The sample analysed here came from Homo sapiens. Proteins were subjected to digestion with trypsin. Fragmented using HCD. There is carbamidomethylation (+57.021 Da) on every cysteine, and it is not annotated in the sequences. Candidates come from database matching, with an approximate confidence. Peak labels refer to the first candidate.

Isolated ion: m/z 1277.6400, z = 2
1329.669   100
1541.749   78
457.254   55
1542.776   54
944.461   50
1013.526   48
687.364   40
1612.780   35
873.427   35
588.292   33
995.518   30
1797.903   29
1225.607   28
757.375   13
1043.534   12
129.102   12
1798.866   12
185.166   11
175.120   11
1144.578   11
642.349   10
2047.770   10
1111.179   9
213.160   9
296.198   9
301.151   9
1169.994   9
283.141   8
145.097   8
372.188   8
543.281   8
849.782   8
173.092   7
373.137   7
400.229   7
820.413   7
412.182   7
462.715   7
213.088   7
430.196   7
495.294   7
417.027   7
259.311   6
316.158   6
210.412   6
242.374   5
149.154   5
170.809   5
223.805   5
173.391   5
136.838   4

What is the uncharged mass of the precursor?
2553.265 Da, the result of (m/z minus 1.00728) times 2.

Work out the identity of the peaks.
175.12 → y1 +R
400.23 → y3 +PQ
457.25 → y4 +G
588.29 → y5 +M
687.36 → y6 +V
873.43 → y8 +GE
944.46 → y9 +A
1043.53 → y10 +V
1144.58 → y11 +T
1329.67 → y13 +GQ
1541.75 → y15 +PD
1612.78 → y16 +A
1797.90 → y18 +GK
213.16 → b2 +IV
642.35 → b6
757.38 → b7 +N[Deamidated]
1013.53 → b10 +GKA
1225.61 → b12 +PD
296.20 → b3-H2O
495.29 → b5-H2O
995.52 → b10-H2O
185.17 → a2
145.10 → TA-CO internal
173.09 → TA internal
213.09 → PD internal
283.14 → GPQ internal
301.15 → TAQ internal
372.19 → N[Deamidated]GKA internal
373.14 → QEN[Deamidated] internal
430.20 → TAQE internal

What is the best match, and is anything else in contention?
IVTAQEN[Deamidated]GKAPDGQTVAGEVMGPQR (99%)

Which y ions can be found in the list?
y1, y3, y4, y5, y6, y8, y9, y10, y11, y13, y15, y16 and y18.

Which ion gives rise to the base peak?
mz=1329.669; ion=y13; description=the last 13 residues (GQTVAGEVMGPQR), charge 1+